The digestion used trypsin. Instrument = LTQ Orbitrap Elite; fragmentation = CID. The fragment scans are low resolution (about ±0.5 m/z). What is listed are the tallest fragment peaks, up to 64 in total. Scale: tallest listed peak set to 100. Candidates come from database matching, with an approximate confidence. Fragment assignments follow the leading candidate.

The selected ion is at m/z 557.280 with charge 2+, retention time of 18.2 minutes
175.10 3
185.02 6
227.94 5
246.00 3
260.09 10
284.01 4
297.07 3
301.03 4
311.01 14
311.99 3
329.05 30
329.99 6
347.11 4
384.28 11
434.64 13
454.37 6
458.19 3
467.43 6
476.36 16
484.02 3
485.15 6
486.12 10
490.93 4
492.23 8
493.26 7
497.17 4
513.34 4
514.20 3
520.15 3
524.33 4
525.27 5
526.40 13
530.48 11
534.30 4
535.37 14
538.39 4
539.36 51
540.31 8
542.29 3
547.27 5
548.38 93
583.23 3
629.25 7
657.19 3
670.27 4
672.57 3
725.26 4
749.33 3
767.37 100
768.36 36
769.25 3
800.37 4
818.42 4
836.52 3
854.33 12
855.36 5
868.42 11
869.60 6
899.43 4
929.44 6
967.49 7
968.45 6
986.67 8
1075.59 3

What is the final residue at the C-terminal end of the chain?
Lysine, written K.

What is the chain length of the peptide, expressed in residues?
11 residues long.

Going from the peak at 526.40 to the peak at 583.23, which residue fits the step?
Observed difference: 56.83. Matching residue: glycine (G). Residue mass: 57.02.

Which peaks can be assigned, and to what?
260.09 y2; 526.40 y4; 583.23 y5; 670.27 y6; 767.37 y7; 384.28 y7++; 868.42 y8; 434.64 y8++; 246.00 b3; 347.11 b4; 725.26 b8; 854.33 b9; 967.49 b10; 749.33 y7-H2O; 476.36 y9-H2O++; 329.05 b4-H2O; 548.38 prec-H2O++; 768.36 y7 13C; 855.36 b9 13C; 869.60 y8 13C

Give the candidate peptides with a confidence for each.
SGTTPSGHEIK
Reliability: high, 99%

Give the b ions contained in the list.
b3, b4, b8, b9 and b10.

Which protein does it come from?
Putative redox protein (HNR31_002658, A0A7V9Z8D0), residues 14 to 24.

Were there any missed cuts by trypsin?
No, none.